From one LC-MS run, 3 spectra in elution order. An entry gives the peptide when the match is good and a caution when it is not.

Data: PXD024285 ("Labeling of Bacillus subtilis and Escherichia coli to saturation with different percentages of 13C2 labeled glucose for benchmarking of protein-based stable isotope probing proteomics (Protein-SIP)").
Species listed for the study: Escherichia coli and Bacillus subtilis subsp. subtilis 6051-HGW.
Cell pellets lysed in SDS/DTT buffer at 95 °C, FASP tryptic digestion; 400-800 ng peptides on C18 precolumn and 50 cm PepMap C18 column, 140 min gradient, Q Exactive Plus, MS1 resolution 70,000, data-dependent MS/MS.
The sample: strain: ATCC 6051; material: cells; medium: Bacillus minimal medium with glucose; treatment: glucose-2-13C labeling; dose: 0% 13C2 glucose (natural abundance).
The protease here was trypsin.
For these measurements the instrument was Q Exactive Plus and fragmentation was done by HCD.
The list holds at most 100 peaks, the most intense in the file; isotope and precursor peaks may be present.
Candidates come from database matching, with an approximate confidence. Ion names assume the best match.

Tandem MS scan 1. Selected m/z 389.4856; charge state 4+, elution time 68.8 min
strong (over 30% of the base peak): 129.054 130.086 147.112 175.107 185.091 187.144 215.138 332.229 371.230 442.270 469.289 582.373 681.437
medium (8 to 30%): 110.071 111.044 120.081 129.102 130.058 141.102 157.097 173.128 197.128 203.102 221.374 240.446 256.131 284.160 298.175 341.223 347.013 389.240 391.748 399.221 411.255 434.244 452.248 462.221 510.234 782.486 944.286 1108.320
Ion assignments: 147.112 is y1; 332.229 is y2; 469.289 is y3; 582.373 is y4; 681.437 is y5; 341.223 is y5++; 782.486 is y6; 391.748 is y6++; 442.270 is y7++; 203.102 is b2; 129.102 is y1-H2O; 130.086 is y1-NH3; 185.091 is b2-H2O; 298.175 is b3-H2O; 399.221 is b4-H2O; 175.107 is a2; 187.144 is internal TL-CO; 197.128 is internal TL-H2O; 215.138 is internal TL; 110.071 is imm. H
Interpretation: TTLTAAITTVLHK(cam)K
Confidence in the match: leaning
Alternative assignments: TTLTAAITTVLH(cam)KK [doubtful]
Positional isomers that this scan does not fully resolve.

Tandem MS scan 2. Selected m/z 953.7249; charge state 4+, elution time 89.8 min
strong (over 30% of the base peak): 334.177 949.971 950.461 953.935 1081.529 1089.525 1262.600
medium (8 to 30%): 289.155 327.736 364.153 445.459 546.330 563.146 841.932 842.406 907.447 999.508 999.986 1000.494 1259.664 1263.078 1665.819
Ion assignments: 1259.664 is y11; 841.932 is y15++; 949.971 is y17++; 999.508 is y18++; 1262.600 is y22++; 1089.525 is y29+++; 334.177 is b3; 546.330 is b5; 1665.819 is y15-NH3; 364.153 is internal YAE
Interpretation: SVFVLDEN(deam)GKVVYAEYVSEATNHPNYEKPIEAAK
Confidence in the match: doubtful
Alternative assignments: SVFVLDENGKVVYAEYVSEATNHPNYEKPIEAAK picked at isotope +1 [doubtful]; SVFVLDENGKVVYAEYVSEATN(deam)HPNYEKPIEAAK [doubtful]

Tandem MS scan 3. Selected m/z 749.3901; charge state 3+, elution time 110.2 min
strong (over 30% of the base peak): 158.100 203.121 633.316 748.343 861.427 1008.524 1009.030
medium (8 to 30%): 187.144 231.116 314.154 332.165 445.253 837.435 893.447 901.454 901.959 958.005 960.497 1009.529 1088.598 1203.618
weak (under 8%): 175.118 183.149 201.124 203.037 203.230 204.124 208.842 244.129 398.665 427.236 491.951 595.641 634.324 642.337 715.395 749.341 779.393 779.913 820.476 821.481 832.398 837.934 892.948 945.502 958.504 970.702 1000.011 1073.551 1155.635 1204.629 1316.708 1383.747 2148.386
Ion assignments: 175.118 is y1; 633.316 is y7; 861.427 is y9; 960.497 is y10; 1088.598 is y11; 1203.618 is y12; 1316.708 is y13; 715.395 is y14++; 779.913 is y15++; 837.435 is y16++; 958.005 is y18++; 1008.524 is y19++; 231.116 is b2; 332.165 is b3; 445.253 is b4; 901.454 is b16++; 1000.011 is y19-NH3++; 314.154 is b3-H2O; 427.236 is b4-H2O; 892.948 is b16-NH3++; 203.121 is a2; 201.124 is internal VT; 244.129 is internal DK; 204.124 is a2 M+1; 634.324 is y7 M+1; 837.934 is y16++ M+1; 893.447 is b16-NH3++ M+1; 901.959 is b16++ M+1; 958.504 is y18++ M+1; 1009.030 is y19++ M+1; 1009.529 is y19++ M+2; 1204.629 is y12 M+1
Interpretation: MVTLQDELLDKVIN(deam)GMGVGGR
Confidence in the match: confident
Intensity explained: 76%; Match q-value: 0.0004